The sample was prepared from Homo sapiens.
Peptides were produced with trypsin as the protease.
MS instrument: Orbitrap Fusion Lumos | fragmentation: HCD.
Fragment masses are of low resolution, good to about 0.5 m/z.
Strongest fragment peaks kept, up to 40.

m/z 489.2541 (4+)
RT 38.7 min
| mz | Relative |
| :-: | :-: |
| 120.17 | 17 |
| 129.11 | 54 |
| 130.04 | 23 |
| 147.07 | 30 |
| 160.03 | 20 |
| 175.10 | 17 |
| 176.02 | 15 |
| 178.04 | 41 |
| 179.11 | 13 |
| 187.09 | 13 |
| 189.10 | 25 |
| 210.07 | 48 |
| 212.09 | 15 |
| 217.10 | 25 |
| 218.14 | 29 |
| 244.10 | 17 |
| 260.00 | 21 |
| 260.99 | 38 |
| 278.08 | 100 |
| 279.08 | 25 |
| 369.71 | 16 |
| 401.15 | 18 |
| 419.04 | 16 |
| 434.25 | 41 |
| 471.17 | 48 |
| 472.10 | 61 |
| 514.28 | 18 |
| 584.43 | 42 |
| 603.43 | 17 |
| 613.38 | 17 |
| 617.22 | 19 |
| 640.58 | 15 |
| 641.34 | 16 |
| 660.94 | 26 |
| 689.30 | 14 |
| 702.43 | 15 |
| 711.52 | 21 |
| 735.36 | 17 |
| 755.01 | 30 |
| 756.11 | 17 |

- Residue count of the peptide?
  Peptide length = 17 residues.

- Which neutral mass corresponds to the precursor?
  1952.987 Da, obtained as 4 × (m/z − 1.00728).

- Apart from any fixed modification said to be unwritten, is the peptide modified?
  Nope.

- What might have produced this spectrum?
  SETKDLLFRDDTVCLAK
Match confidence: high
Alternatives: none found

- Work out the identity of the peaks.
  129.11 (y1-H2O), 584.43 (y10^2+), 434.25 (y4), 147.07 (y1), 755.01 (y13^2+), 218.14 (y2), 660.94 (b11^2+), 189.10 (a2), 217.10 (b2), 711.52 (b12^2+), 603.43 (b10^2+ or b16^3+), 120.17 (immonium F), 702.43 (b12-H2O^2+)

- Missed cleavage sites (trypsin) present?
  Yes: after K4 and R9 (2 in all).

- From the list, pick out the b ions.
  b2, b11 and b12.

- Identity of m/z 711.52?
  For m/z 711.52, the assignment is b12^2+: the first 12 residues (SETKDLLFRDDT), charge 2+.

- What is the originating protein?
  Serotransferrin (TF, P02787), residues 643 to 659.